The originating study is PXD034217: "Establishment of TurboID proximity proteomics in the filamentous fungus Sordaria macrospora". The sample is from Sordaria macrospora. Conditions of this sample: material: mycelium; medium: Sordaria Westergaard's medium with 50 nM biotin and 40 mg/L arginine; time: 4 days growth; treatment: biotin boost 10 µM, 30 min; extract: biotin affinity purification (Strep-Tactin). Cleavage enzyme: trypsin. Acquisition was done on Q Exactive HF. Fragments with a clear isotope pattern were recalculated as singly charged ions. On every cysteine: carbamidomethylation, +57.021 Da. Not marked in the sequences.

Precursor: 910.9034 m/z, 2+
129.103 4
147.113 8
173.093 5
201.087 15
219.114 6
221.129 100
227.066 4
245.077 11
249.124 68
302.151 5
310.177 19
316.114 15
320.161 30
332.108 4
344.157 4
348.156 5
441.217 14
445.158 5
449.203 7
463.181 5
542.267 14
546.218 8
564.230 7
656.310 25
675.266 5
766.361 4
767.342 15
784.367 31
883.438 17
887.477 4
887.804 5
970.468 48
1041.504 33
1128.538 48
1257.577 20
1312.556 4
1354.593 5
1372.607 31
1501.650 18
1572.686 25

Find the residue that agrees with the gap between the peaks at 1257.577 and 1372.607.
Difference 115.030, in line with aspartate (D) (residue mass 115.027).

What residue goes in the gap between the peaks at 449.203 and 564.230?
The gap is 115.027, which matches aspartate (D), residue mass 115.027.

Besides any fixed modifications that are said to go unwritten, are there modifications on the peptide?
Modifications to report: none.

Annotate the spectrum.
y1 147.113
y2 310.177
y3 441.217
y4 542.267
y5 656.310
y6 784.367
y7 883.438
y8 970.468
y9 1041.504
y10 1128.538
y11 1257.577
y12 1372.607
y13 1501.650
y14 1572.686
b2 249.124
b3 320.161
b4 449.203
b5 564.230
y1-H2O 129.103
y6-H2O 766.361
y6-NH3 767.342
y12-H2O 1354.593
b3-H2O 302.151
b5-H2O 546.218
b6-H2O 675.266
a2 221.129
internal AE-CO 173.093
internal AE 201.087
internal FA 219.114
internal ED-H2O 227.066
internal ED 245.077
internal AED 316.114
internal DES 332.108
internal QNT 344.157
internal FAE 348.156
internal AEDE 445.158
internal FAED 463.181

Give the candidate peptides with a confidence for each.
TFAEDESASVQNTMYK
Certainty: high, 99%

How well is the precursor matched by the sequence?
Computed m/z 910.9040, giving -0.7 ppm error.